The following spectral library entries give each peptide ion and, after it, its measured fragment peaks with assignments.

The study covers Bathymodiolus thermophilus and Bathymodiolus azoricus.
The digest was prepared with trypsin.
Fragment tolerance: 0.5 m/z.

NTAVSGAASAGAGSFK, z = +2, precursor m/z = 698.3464
(216.18 14) <b2>
(269.09 5) <b3-H2O>
(287.24 19) <b3>
(358.25 5) <a4>
(381.28 25) <y3>
(386.28 28) <b4>
(438.26 14) <y4>
(455.29 10) <b5-H2O>
(473.30 7) <b5>
(509.24 9) <y5>
(518.34 6)
(566.26 44) <y6>
(567.22 8) <y6 M+1>
(575.13 4)
(583.18 16) <b7-H2O>
(584.24 16) <b7-NH3>
(590.87 7) <y14^2+>
(601.35 14) <b7>
(637.33 40) <y7>
(646.31 4)
(651.76 6)
(653.65 6)
(654.38 17) <b8-H2O>
(655.30 18) <b8-NH3>
(672.18 20) <b8>
(680.43 36)
(685.91 10)
(687.17 7)
(689.24 67) <precursor-H2O^2+>
(689.87 32)
(724.37 63) <y8>
(725.37 15) <y8 M+1>
(741.35 7) <b9-H2O>
(742.37 8) <b9-NH3>
(759.47 17) <b9>
(792.76 5)
(795.41 50) <y9>
(796.50 12) <y9 M+1>
(812.36 18) <b10-H2O>
(813.46 8)
(830.44 13) <b10>
(866.44 12) <y10>
(867.58 6) <y10 M+1>
(887.46 8) <b11>
(905.22 5)
(923.40 40) <y11>
(924.48 10) <y11 M+1>
(940.48 6) <b12-H2O>
(958.44 14) <b12>
(959.39 6) <b12 M+1>
(992.45 6) <y12-H2O>
(993.62 6) <y12-NH3>
(997.54 5) <b13-H2O>
(998.43 8) <b13-NH3>
(1010.43 100) <y12>
(1011.42 34) <y12 M+1>
(1015.44 39) <b13>
(1016.47 11) <b13 M+1>
(1109.52 36) <y13>
(1110.63 9) <y13 M+1>
(1180.62 12) <y14>
(1181.65 7) <y14 M+1>
(1249.64 8) <b15>
(1250.49 5) <b15 M+1>
How sure: 0.99